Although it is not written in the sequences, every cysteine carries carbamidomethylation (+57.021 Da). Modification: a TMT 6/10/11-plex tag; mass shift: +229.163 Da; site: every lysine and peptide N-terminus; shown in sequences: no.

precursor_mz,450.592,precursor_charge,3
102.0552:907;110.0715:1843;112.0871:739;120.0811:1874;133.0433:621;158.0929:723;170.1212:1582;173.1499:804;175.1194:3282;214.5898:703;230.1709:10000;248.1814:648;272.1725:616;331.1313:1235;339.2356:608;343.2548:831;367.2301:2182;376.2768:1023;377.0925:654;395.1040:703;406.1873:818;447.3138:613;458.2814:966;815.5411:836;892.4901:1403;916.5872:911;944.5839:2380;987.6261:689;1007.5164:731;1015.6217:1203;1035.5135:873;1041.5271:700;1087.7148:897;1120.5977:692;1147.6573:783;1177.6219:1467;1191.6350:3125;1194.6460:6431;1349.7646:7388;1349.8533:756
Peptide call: IDKEACR (99%)
Molecular formula: C51[13C]8H102N14[15N]2O17S
Cleavages seen: 6 of 6
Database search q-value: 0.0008
Taxon: Homo sapiens
Precursor neutral mass: 1348.754 Da
Residues whose order the peaks leave open: none
Peak annotations:
102.0552:907 (imm. E);110.0715:1843 (unknown);112.0871:739 (imm. R-NH3);120.0811:1874 (unknown);133.0433:621 (imm. C(cam));158.0929:723 (y1-NH3);170.1212:1582 (unknown);173.1499:804 (unknown);175.1194:3282 (y1);214.5898:703 (unknown);230.1709:10000 (intact tag);248.1814:648 (unknown);272.1725:616 (unknown);331.1313:1235 (unknown);339.2356:608 (unknown);343.2548:831 (b1);367.2301:2182 (unknown);376.2768:1023 (unknown);377.0925:654 (unknown);395.1040:703 (unknown);406.1873:818 (y3);447.3138:613 (unknown);458.2814:966 (b2);815.5411:836 (b3);892.4901:1403 (y5);916.5872:911 (a4);944.5839:2380 (b4);987.6261:689 (a5);1007.5164:731 (y6);1015.6217:1203 (b5);1035.5135:873 (unknown);1041.5271:700 (unknown);1087.7148:897 (unknown);1120.5977:692 (unknown);1147.6573:783 (unknown);1177.6219:1467 (unknown);1191.6350:3125 (unknown);1194.6460:6431 (unknown);1349.7646:7388 (p);1349.8533:756 (unknown)

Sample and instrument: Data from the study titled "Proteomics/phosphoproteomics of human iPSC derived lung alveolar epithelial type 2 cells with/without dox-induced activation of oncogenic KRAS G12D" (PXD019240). Organism of origin: Homo sapiens. Digestion: trypsin. The mass spectrometer was Q Exactive HF-X. The software merged each recognised isotope cluster into one peak at charge 1.